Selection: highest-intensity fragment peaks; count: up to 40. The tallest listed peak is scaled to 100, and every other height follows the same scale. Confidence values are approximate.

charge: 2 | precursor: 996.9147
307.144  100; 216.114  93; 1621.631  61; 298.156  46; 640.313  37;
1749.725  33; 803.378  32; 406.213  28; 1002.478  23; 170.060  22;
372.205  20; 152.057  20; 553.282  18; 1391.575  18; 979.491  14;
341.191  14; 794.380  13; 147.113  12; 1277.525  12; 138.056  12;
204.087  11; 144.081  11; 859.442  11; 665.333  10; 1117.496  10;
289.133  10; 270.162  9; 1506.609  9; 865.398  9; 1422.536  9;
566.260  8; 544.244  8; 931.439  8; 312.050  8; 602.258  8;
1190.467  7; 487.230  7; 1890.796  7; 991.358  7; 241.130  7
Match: (+57.02)-WKDDNC(+57.02)DAQYSFVC(+57.02)K
Probability: 75%
Other contenders: WK(+57.02)DDNC(+57.02)DAQYSFVC(+57.02)K [10%]
Protein: Lithostathine-1 (Reg1, P43137) | Position in protein: 148-162
Explained peaks, assuming the first: 147.113 = y1, 216.114 = a1, 289.133 = y2-H2O, 307.144 = y2, 372.205 = b2, 406.213 = y3, 487.230 = b3, 553.282 = y4, 602.258 = b4, 640.313 = y5, 803.378 = y6, 931.439 = y7, 991.358 = b7, 1002.478 = y8, 1117.496 = y9, 1190.467 = b9, 1277.525 = y10, 1391.575 = y11, 1422.536 = b11-H2O, 1506.609 = y12, 1621.631 = y13, 1749.725 = y14

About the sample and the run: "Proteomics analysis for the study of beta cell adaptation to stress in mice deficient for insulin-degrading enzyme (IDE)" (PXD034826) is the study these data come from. This one is from Mus musculus. Conditions of this sample: strain: NOD; material: pancreatic islets. The proteins had been digested by trypsin. Source instrument: timsTOF. Note that fragments of known charge are reported as if singly charged.